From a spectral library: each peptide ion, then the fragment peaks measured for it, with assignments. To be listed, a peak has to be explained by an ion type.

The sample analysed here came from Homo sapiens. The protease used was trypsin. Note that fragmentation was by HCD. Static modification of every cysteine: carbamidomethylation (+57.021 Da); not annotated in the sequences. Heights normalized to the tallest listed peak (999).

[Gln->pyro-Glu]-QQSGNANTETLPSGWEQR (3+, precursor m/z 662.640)
[
(157.098,34) (int PS-CO)
(175.120,43) (y1)
(185.093,42) (int PS)
(212.104,35) (a2)
(240.098,122) (b2)
(259.105,56) (int SGN)
(303.178,92) (y2)
(327.129,26) (b3)
(421.697,28) (y7-NH3++)
(430.208,297) (y7++)
(498.193,39) (b5)
(569.229,251) (b6)
(618.303,43) (y4)
(675.327,135) (y5)
(762.358,188) (y6)
(784.329,52) (b8)
(859.408,999) (y7)
(997.395,43) (b10-NH3)
(1073.542,39) (y9)
(1074.546,39) (y9 iso1)
]
Match probability: 99%

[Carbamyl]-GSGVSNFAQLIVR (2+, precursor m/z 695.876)
[
(184.071,42) (int SN-H2O)
(202.082,33) (int SN)
(226.118,29) (int SGV-H2O)
(227.077,425) (b3-H2O)
(244.129,35) (int SGV)
(245.087,492) (b3)
(274.187,178) (y2)
(316.161,114) (a4)
(326.145,29) (b4-H2O)
(344.156,203) (b4)
(349.150,27) (int SNF)
(387.270,135) (y3)
(413.176,32) (b5-H2O)
(431.188,38) (b5)
(500.355,146) (y4)
(628.414,180) (y5)
(675.271,29) (b7-NH3)
(692.298,88) (b7)
(699.449,438) (y6)
(846.518,276) (y7)
(943.536,32) (y8-NH3)
(960.563,278) (y8)
(1004.481,29) (b10)
(1029.580,32) (y9-H2O)
(1030.568,125) (y9-NH3)
(1047.592,999) (y9)
(1146.663,41) (y10)
]
Match probability: 99%